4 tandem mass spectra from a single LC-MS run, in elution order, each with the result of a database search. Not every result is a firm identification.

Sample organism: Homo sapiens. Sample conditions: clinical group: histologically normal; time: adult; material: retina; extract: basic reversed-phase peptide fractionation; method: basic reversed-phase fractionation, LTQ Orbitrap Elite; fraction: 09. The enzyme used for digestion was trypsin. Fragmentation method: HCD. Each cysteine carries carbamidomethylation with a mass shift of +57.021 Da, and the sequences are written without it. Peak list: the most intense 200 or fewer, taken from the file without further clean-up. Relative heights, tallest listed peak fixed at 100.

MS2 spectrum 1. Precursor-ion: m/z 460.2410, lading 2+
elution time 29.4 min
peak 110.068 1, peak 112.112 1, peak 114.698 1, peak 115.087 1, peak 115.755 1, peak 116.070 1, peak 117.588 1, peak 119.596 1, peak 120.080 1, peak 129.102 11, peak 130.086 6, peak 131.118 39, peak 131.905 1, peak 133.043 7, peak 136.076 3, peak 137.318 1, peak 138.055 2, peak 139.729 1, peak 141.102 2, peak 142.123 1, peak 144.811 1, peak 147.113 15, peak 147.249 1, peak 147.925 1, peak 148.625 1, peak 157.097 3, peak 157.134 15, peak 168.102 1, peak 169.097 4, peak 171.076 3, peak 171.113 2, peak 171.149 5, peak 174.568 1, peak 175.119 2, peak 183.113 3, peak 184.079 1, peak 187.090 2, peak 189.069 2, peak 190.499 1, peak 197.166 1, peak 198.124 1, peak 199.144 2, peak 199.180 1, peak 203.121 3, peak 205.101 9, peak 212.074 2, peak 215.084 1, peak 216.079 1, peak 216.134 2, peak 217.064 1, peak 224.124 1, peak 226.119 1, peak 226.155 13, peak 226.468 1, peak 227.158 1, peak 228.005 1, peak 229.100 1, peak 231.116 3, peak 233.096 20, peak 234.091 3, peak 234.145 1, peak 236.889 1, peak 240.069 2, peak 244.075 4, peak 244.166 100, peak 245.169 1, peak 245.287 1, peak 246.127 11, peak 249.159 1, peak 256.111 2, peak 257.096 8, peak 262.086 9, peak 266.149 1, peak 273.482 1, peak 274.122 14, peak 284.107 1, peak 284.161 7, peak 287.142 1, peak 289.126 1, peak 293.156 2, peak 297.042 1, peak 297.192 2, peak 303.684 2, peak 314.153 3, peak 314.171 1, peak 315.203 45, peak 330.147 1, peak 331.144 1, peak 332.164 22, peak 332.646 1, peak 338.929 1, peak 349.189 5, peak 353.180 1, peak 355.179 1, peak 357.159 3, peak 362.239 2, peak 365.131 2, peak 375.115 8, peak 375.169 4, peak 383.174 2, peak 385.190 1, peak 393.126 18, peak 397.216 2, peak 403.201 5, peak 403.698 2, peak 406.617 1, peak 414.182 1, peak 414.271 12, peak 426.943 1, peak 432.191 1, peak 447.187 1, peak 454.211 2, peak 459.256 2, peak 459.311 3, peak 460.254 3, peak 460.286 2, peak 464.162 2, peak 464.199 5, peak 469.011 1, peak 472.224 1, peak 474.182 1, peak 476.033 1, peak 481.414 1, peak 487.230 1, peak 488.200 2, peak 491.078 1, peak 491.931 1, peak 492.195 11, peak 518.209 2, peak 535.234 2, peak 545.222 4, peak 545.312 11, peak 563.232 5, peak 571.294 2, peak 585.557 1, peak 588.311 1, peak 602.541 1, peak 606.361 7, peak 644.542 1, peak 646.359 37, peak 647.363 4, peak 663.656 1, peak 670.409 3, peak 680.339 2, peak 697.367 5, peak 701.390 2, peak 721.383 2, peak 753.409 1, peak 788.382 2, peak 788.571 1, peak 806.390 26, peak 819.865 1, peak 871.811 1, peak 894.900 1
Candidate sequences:
  LCTMVAPK	high
Theoretical neutral mass: 918.4667 Da; Stretches of unproven order: none
Fragment matches: y(1)-H2O 129.102 | y(1)-NH3 130.086 | imm(C(cam)) 133.043 | int(AP-CO) 141.102 | y(1) 147.113 | int(AP) 169.097 | int(VA) 171.113 | int(MV-CO) 203.121 | int(TM-CO) 205.101 | int(TM-H2O) 215.084 | y(2)-H2O 226.155 | y(2)-H2O M+1 227.158 | int(MV) 231.116 | int(TM) 233.096 | int(CT-CO) 234.091 | int(CT-H2O) 244.075 | y(2) 244.166 | y(2) M+1 245.169 | a(2) 246.127 | b(2)-H2O 256.111 | int(CT) 262.086 | b(2) 274.122 | y(3)-H2O 297.192 | int(TMV-H2O) 314.153 | y(3) 315.203 | int(TMV) 332.164 | b(3)-H2O 357.159 | int(CTM-H2O) 375.115 | b(3) 375.169 | int(CTM) 393.126 | int(TMVA) 403.201 | y(4) 414.271 | b(4)-H2O 488.200 | int(CTMV) 492.195 | y(5) 545.312 | y(6) 646.359 | y(6) M+1 647.363 | y(7)-H2O 788.382 | y(7) 806.390

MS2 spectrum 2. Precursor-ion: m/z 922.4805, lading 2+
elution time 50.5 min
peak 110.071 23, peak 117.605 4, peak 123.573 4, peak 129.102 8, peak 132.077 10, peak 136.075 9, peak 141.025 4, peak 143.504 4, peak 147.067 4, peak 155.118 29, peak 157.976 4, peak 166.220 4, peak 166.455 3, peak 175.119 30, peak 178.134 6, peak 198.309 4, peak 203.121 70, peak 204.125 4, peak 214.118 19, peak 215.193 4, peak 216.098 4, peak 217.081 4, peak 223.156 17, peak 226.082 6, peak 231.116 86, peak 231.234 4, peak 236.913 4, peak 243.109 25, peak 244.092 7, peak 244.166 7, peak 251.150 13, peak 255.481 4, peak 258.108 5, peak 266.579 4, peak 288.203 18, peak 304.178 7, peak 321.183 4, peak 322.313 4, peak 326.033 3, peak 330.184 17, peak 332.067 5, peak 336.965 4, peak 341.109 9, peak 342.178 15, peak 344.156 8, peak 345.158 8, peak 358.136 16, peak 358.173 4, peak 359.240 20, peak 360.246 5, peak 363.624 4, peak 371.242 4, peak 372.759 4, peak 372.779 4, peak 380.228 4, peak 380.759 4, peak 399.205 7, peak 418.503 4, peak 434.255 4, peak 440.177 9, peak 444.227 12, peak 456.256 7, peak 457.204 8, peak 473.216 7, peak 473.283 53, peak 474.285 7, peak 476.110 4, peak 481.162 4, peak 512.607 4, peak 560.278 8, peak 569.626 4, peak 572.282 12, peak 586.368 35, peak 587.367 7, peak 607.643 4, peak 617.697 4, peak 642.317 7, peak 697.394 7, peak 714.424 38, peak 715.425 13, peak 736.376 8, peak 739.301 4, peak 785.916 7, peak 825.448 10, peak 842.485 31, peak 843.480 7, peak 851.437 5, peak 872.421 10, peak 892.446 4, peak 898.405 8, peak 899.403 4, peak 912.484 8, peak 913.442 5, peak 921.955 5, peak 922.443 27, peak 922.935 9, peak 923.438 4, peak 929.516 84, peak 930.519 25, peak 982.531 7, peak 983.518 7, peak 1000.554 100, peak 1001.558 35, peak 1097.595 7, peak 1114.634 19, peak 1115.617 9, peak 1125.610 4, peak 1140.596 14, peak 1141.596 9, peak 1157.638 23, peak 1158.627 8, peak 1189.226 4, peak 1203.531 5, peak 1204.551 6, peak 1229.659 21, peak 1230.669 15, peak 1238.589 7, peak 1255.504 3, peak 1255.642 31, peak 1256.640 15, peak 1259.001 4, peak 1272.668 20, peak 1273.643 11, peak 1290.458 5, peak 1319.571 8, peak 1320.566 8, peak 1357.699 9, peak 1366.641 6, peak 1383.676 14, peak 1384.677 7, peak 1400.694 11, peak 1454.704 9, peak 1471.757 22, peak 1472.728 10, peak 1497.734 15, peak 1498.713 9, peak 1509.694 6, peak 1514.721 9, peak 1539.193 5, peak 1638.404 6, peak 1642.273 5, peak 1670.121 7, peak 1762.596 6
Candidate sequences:
  VMVNQDR[Deamidated]ASQQINALR	high
Theoretical neutral mass: 1842.9370 Da; Stretches of unproven order: V1-M2
Fragment matches: y(1) 175.119 | a(2) 203.121 | a(2) M+1 204.125 | int(VN) 214.118 | int(SQ) 216.098 | b(2) 231.116 | int(NQ) 243.109 | int(QD) 244.092 | y(2) 288.203 | b(3) 330.184 | int(VNQ) 342.178 | int(DR[Deamidated]A) 344.156 | int(MVN) 345.158 | int(NQD) 358.136 | y(3) 359.240 | y(3) M+1 360.246 | b(4) 444.227 | y(4)-NH3 456.256 | int(VNQD) 457.204 | int(MVNQ) 473.216 | y(4) 473.283 | y(4) M+1 474.285 | b(5) 572.282 | y(5) 586.368 | y(5) M+1 587.367 | y(6)-NH3 697.394 | y(6) 714.424 | y(6) M+1 715.425 | y(7) 842.485 | b(8)-NH3 898.405 | b(8)-NH3 M+1 899.403 | y(8)-NH3 912.484 | y(8) 929.516 | y(8) M+1 930.519 | y(9)-NH3 983.518 | y(9) 1000.554 | y(9) M+1 1001.558 | y(10) 1157.638 | y(11)-NH3 1255.642 | y(11)-NH3 M+1 1256.640 | y(11) 1272.668 | y(13)-NH3 1497.734

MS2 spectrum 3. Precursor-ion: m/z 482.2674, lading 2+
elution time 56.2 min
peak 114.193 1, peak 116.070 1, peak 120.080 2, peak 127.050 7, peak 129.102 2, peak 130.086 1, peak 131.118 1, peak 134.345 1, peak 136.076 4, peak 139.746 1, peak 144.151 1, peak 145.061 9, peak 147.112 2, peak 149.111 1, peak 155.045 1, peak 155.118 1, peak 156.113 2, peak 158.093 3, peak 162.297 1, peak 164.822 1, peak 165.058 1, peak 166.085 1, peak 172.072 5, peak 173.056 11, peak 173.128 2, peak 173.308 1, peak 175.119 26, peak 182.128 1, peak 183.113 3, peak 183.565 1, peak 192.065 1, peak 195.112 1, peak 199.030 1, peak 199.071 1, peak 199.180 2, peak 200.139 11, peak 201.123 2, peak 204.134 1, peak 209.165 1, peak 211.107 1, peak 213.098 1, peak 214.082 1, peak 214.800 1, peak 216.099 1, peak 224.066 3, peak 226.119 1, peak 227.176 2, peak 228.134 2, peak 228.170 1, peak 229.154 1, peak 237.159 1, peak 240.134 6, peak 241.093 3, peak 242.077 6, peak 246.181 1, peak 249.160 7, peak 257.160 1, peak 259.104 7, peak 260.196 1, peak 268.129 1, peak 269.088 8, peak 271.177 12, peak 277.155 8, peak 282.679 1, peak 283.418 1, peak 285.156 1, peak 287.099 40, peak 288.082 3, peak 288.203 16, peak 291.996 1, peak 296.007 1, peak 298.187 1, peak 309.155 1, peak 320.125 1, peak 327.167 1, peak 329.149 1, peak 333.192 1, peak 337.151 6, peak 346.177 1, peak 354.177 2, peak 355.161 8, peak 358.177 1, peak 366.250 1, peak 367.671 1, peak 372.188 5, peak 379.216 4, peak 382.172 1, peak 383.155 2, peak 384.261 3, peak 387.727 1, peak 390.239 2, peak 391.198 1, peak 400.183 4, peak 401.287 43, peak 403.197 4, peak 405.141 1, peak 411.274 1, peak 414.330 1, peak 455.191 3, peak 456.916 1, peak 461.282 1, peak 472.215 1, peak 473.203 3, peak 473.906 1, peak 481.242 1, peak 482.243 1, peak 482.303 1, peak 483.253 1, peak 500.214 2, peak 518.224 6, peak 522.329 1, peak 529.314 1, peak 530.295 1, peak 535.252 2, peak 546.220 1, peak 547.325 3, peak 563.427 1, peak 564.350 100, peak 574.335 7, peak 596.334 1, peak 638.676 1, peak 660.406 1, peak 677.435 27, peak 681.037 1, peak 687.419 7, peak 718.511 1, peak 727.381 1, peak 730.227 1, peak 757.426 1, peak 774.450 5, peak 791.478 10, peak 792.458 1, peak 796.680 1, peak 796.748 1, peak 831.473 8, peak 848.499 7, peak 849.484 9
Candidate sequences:
  N[Deamidated]GNIYILR	low
  N[Deamidated]GNIYLIR	low
Fragment matches for the first candidate: imm(Y) 136.076 | a(2) 145.061 | b(2)-H2O 155.045 | y(1)-NH3 158.093 | int(GN) 172.072 | b(2) 173.056 | y(1) 175.119 | int(IL-CO) 199.180 | int(NI-CO) 200.139 | int(IL) 227.176 | int(NI) 228.134 | int(IY-CO) 249.160 | a(3) 259.104 | b(3)-H2O 269.088 | y(2)-NH3 271.177 | int(IY) 277.155 | y(4)++ 282.679 | int(GNI) 285.156 | b(3) 287.099 | y(2) 288.203 | a(4) 372.188 | b(4)-H2O 382.172 | b(4)-NH3 383.155 | y(3)-NH3 384.261 | y(6)-NH3++ 387.727 | int(IYI) 390.239 | int(NIY) 391.198 | b(4) 400.183 | y(3) 401.287 | b(5)-NH3 546.220 | y(4)-NH3 547.325 | y(4) 564.350 | y(5)-NH3 660.406 | y(5) 677.435 | y(6)-NH3 774.450 | y(6) 791.478 | y(7)-NH3 831.473 | y(7) 848.499

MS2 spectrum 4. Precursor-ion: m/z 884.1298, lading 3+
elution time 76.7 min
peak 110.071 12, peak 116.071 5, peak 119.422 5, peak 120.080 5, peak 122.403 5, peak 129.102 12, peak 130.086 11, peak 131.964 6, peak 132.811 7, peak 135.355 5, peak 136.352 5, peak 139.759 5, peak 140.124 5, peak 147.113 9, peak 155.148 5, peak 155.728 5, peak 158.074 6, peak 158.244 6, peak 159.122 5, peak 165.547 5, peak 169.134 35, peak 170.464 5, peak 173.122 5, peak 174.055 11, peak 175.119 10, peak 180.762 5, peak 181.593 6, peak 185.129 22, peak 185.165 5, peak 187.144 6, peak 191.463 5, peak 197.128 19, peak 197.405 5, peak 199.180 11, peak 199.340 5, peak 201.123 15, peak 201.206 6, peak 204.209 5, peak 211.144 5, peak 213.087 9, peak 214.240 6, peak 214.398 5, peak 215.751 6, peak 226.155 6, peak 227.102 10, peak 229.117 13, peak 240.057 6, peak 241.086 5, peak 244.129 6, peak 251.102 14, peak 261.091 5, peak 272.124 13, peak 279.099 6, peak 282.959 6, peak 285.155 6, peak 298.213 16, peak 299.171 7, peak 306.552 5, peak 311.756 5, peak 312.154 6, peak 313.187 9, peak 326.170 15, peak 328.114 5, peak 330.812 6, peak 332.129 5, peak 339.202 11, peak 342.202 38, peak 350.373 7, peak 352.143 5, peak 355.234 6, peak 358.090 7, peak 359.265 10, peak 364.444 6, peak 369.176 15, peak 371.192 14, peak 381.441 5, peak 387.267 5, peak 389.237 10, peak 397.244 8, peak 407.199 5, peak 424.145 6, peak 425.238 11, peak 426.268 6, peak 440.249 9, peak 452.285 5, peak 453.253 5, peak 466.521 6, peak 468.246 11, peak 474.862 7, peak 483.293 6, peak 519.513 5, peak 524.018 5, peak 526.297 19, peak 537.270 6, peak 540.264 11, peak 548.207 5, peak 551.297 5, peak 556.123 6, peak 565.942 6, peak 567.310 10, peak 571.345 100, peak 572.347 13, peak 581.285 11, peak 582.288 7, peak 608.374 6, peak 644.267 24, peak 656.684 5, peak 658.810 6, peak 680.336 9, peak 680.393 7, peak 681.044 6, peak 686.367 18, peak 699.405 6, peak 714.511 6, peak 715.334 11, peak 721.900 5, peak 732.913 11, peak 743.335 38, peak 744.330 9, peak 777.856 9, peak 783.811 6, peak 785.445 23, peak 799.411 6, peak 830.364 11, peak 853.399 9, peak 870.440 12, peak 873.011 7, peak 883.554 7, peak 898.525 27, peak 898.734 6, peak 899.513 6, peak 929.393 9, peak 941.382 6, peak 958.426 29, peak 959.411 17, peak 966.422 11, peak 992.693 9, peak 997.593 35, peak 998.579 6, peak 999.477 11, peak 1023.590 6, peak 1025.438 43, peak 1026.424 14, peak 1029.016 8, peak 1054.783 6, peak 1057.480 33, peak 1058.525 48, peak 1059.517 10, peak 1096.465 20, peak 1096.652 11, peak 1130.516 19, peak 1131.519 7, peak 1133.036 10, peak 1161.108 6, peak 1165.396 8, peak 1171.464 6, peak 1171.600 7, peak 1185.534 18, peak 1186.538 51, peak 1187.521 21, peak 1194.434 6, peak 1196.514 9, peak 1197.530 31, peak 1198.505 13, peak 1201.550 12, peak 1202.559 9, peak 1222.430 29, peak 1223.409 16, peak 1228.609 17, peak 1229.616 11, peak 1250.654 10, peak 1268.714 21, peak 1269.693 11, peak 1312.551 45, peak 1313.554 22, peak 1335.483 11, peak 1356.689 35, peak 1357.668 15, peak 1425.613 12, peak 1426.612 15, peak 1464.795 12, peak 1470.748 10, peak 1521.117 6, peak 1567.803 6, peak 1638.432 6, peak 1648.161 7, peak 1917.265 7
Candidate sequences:
  DYIDHVSQVQ[Deamidated]PVDGVVLVDPDLVK	fairly high
  DYIDHVSQVQPVDGVVLVDPDLVK isolated at M+1	very low
Theoretical neutral mass: 2649.3538 Da; Stretches of unproven order: D1-Y2, I3-H5, V9-Q10, P11-V12, D13-G14, P20-D21, L22-V23
Fragment matches for the first candidate: imm(H) 110.071 | y(1)-H2O 129.102 | y(1)-NH3 130.086 | y(1) 147.113 | a(2) 251.102 | b(2)-H2O 261.091 | int(VDG) 272.124 | b(2) 279.099 | int(PVD) 312.154 | int(VQ[Deamidated]P) 326.170 | int(DPD) 328.114 | y(3) 359.265 | int(PVDG) 369.176 | int(VDGV) 371.192 | int(VQ[Deamidated]PV) 425.238 | int(PVDGV) 468.246 | int(PVDGVV) 567.310 | y(5) 571.345 | y(5) M+1 572.347 | b(5) 644.267 | y(6) 686.367 | y(14)++ 732.913 | b(6) 743.335 | b(14)++ 777.856 | y(7) 785.445 | b(7) 830.364 | y(8) 898.525 | b(8) 958.426 | y(9) 997.593 | y(10) 1096.652 | b(10) 1186.538 | y(12) 1268.714